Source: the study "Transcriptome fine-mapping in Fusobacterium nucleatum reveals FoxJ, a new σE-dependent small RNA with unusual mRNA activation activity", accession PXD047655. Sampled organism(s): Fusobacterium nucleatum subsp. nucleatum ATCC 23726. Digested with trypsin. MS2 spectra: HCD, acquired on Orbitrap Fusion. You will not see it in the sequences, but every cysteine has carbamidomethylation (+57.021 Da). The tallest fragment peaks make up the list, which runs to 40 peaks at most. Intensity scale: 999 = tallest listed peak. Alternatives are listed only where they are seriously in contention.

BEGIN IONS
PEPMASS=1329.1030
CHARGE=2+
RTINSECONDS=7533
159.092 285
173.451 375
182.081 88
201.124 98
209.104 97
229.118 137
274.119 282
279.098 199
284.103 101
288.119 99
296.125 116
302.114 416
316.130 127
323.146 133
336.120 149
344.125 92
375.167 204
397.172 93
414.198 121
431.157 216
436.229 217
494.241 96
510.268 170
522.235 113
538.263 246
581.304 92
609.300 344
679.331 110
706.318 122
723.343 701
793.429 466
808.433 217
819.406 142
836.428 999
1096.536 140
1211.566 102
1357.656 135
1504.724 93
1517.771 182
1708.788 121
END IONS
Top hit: TGEIHANLPYNFFEQGIDWENY
Confidence: 90%
Mods: none
Calculated mass: 2656.1870 Da
Error: +1.7 ppm
Share of listed intensity explained: 78%
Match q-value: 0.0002
Observed mass: 2656.191 Da
Order not fixed by the main ion series: T1-E3, I4-H5, P9-Y10, N11-F12, E14-E20
Peak identities: 159.092 imm(W); 182.081 y1; 201.124 ID-CO internal; 209.104 HA internal; 229.118 ID internal; 274.119 DW-CO internal; 279.098 y2-NH3; 288.119 b3; 296.125 y2; 302.114 DW internal; 316.130 WE internal; 323.146 HAN internal; 375.167 PYN internal; 414.198 QGID internal; 431.157 DWE internal; 436.229 IHAN internal; 510.268 a5; 522.235 PYNF internal; 538.263 b5; 581.304 a6; 609.300 b6; 679.331 b12^2+; 706.318 b7-NH3; 723.343 b7; 808.433 a8; 819.406 b8-NH3; 836.428 b8; 1096.536 b10; 1357.656 b12; 1504.724 b13